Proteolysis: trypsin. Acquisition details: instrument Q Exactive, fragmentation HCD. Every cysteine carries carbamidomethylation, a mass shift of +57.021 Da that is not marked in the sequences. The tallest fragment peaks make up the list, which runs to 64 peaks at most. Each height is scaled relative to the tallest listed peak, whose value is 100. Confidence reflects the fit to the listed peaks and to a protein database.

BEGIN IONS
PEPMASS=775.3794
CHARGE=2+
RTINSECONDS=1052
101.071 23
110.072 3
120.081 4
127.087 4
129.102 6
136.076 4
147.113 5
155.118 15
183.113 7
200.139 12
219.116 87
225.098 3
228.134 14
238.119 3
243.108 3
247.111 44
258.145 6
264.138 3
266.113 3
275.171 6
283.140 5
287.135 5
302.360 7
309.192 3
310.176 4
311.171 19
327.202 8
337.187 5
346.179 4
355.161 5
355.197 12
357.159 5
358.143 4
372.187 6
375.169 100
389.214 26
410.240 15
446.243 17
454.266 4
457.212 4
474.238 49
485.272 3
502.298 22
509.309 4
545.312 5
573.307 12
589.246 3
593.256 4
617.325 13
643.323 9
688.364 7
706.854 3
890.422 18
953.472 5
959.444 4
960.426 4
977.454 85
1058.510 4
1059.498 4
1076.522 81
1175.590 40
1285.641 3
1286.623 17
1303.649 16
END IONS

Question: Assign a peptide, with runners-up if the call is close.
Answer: M[+15.9949]VQVVSDSADLNQK
Confidence: very high, 99%
Other contenders: none

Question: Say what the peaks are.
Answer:
* 101.071 = Q immonium
* 129.102 = y1-H2O
* 147.113 = y1
* 183.113 = b2-CH4SO
* 200.139 = int VQ-CO
* 219.116 = a2
* 228.134 = int VQ
* 243.108 = int NQ
* 247.111 = b2
* 258.145 = y2-NH3
* 275.171 = y2
* 311.171 = b3-CH4SO
* 327.202 = int VQV
* 357.159 = b3-H2O
* 358.143 = b3-NH3
* 372.187 = y3-NH3
* 375.169 = b3
* 389.214 = y3
* 410.240 = b4-CH4SO
* 446.243 = a4
* 457.212 = b4-NH3
* 474.238 = b4
* 485.272 = y4-NH3
* 502.298 = y4
* 509.309 = b5-CH4SO
* 545.312 = a5
* 573.307 = b5
* 617.325 = y5
* 688.364 = y6
* 890.422 = y8
* 959.444 = y9-H2O
* 960.426 = y9-NH3
* 977.454 = y9
* 1058.510 = y10-H2O
* 1059.498 = y10-NH3
* 1076.522 = y10
* 1175.590 = y11
* 1285.641 = y12-H2O
* 1286.623 = y12-NH3
* 1303.649 = y12

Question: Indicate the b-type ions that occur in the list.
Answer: b2, b3, b4 and b5.

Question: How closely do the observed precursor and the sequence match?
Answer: Compared with the calculated m/z (775.3800), the error amounts to -0.7 ppm.